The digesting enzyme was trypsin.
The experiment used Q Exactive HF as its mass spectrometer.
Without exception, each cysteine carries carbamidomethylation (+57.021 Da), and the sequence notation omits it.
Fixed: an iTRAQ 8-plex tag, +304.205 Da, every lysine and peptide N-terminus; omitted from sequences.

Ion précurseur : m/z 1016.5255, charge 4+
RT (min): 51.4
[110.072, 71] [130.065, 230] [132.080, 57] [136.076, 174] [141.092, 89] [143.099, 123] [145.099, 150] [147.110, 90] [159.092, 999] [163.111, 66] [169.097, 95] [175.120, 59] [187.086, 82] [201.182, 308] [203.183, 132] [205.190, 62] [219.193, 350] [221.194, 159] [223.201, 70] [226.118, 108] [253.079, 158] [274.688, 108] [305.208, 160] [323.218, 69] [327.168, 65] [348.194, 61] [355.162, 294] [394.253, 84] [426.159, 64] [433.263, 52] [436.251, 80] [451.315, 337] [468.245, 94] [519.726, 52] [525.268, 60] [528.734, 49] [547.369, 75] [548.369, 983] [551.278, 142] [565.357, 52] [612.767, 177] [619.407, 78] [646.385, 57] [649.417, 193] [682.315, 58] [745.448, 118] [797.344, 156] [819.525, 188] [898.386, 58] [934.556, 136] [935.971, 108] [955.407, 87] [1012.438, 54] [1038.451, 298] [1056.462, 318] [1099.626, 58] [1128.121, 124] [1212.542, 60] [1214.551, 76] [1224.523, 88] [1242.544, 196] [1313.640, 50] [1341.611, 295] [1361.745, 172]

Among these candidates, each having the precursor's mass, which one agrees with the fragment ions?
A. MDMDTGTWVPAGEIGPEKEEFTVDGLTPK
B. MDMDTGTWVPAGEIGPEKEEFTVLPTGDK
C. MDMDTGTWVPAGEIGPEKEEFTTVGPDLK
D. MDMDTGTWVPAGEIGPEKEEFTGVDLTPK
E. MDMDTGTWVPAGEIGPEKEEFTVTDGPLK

(A)
b and y ions with a match: 18 for A, 14 for B, 13 for C, 16 for D and 14 for E.

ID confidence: near certain, 99%
Assignments: 159.092 -> immonium W, 169.097 -> int(PA), 226.118 -> int(PAG), 274.688 -> y2²⁺, 355.162 -> int(PAGE), 436.251 -> b1, 451.315 -> y1, 468.245 -> int(PAGEI), 525.268 -> int(PAGEIG), 548.369 -> y2, 551.278 -> b2, 649.417 -> y3, 682.315 -> b3, 797.344 -> b4, 819.525 -> y5, 898.386 -> b5, 934.556 -> y6, 955.407 -> b6, 1038.451 -> b7-H2O, 1056.462 -> b7, 1099.626 -> y14²⁺, 1128.121 -> y15²⁺, 1214.551 -> a8, 1224.523 -> b8-H2O, 1242.544 -> b8, 1341.611 -> b9, 1361.745 -> y20²⁺